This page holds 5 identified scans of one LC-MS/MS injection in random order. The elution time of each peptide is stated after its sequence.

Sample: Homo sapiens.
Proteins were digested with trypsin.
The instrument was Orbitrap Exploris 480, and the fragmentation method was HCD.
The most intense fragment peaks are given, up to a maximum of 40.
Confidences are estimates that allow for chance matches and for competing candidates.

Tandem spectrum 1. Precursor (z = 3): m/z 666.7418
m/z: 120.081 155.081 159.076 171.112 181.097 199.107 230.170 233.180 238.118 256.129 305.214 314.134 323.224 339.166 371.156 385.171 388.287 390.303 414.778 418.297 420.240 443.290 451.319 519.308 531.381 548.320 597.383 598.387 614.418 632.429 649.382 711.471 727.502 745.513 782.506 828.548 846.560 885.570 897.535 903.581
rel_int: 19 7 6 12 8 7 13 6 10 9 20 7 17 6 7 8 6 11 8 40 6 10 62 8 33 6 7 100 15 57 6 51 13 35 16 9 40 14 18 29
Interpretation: (+304.21)-IITLTGPTN(+0.98)AIFK(+304.21)
Certainty: 99%
Close rivals: nothing close
Fragment matches: Imm-F = 120.08, int(GP) = 155.08, int(TG) = 159.08, int(PT-CO) = 171.11, int(PT-H2O) = 181.10, int(PT) = 199.11, int(TGP-H2O) = 238.12, int(TGP) = 256.13, tag ion = 305.21, int(PTN(+0.98)) = 314.13, int(GPTN(+0.98)) = 371.16, int(PTN(+0.98)A) = 385.17, a1 = 390.30, b1 = 418.30, y1 = 451.32, b2 = 531.38, y7++ = 548.32, y2 = 598.39, b3-H2O = 614.42, b3 = 632.43, y3 = 711.47, b4-H2O = 727.50, b4 = 745.51, y4 = 782.51, b5-H2O = 828.55, b5 = 846.56, b6-H2O = 885.57, y5 = 897.54, b6 = 903.58
Elution time: 100.8 minutes

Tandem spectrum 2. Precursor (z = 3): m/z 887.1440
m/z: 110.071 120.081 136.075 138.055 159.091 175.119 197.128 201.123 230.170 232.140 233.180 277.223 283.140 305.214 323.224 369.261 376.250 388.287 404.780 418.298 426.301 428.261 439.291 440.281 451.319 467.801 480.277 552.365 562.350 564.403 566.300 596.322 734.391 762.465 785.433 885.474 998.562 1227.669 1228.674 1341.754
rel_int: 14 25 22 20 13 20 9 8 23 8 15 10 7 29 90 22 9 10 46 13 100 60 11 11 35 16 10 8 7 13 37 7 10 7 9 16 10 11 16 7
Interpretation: (+304.21)-K(+304.21)AC(+47.98)GDSTLTQITAGLDPVGR
Certainty: 90%
Close rivals: nothing close
Fragment matches: y1 = 175.12, y2 = 232.14, tag ion = 305.21, b1++ = 369.26, b2++ = 404.78, y4 = 428.26, b3++ = 480.28, b5++ = 566.30, y9 = 885.47, y10 = 998.56, y12 = 1227.67, y12 13C = 1228.67
Elution time: 93.9 minutes

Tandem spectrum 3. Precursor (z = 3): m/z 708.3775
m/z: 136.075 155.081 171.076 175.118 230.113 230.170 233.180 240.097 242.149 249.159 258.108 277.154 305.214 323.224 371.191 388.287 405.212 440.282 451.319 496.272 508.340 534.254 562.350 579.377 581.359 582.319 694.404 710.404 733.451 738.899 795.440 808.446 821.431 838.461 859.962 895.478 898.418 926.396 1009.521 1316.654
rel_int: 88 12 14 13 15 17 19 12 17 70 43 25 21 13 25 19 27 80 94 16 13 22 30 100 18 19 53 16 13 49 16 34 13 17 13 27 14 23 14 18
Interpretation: (+304.21)-YLQEIYNSNN(+0.98)QK(+304.21)
Certainty: 98%
Close rivals: nothing close
Fragment matches: Imm-Y = 136.08, int(QE-CO) = 230.11, int(QE-H2O) = 240.10, int(LQ) = 242.15, int(IY-CO) = 249.16, int(QE) = 258.11, int(IY) = 277.15, tag ion = 305.21, int(LQE) = 371.19, a1 = 440.28, y1 = 451.32, int(QEIY) = 534.25, y2-NH3 = 562.35, y2 = 579.38, b2 = 581.36, y3 = 694.40, y4 = 808.45, b4-NH3 = 821.43, b4 = 838.46, y5 = 895.48, y6 = 1009.52
Elution time: 53.1 minutes

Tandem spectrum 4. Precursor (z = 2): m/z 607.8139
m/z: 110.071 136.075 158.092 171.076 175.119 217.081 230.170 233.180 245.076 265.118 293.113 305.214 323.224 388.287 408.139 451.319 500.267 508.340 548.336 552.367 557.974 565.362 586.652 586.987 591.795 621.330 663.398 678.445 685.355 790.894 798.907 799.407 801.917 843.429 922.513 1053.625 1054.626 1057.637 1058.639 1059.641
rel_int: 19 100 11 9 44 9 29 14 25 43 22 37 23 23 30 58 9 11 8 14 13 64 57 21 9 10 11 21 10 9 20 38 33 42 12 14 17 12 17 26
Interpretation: YEDEINK(+304.21)
Certainty: 98%
Close rivals: nothing close
Fragment matches: Imm-Y = 136.08, a2 = 265.12, b2 = 293.11, tag ion = 305.21, b3 = 408.14, y1 = 451.32, y2-NH3 = 548.34, y2 = 565.36, y3 = 678.45, y5 = 922.51
Elution time: 36.9 minutes

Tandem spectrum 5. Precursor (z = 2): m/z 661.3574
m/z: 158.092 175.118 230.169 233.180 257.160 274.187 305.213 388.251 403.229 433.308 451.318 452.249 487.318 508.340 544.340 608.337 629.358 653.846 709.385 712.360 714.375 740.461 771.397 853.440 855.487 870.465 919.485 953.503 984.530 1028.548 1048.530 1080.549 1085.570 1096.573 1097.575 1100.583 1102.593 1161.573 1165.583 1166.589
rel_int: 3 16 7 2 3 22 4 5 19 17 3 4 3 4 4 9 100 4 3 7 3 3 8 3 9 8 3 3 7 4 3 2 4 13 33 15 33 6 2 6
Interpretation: (+304.21)-M(+15.99)VGPVDEVR
Certainty: 99%
Close rivals: nothing close
Fragment matches: y1-NH3 = 158.09, y1 = 175.12, y2-NH3 = 257.16, y2 = 274.19, tag ion = 305.21, y3 = 403.23, b1 = 452.25, b2-CH4SO = 487.32, b3-CH4SO = 544.34, b3 = 608.34, prec-CH4SO++ = 629.36, y6 = 714.38, b5-CH4SO = 740.46, y7 = 771.40, y8-NH3 = 853.44, b6-CH4SO = 855.49, y8 = 870.47, b6 = 919.49, b7-CH4SO = 984.53, b7 = 1048.53
Elution time: 46.0 minutes